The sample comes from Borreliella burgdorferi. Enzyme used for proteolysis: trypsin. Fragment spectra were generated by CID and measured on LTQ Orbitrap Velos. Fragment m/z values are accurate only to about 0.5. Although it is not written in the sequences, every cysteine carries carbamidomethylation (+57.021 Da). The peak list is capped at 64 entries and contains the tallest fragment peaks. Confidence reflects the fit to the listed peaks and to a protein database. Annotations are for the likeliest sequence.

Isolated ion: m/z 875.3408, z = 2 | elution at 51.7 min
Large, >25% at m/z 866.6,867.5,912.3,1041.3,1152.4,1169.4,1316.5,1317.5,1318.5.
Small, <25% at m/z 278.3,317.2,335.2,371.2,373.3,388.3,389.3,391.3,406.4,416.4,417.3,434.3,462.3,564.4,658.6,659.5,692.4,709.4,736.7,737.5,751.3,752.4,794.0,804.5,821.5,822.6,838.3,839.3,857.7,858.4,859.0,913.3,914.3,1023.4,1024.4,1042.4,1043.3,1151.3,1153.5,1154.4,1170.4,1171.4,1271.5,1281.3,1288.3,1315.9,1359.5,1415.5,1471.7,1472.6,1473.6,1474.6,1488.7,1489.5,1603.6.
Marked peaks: none
Top hit: unassigned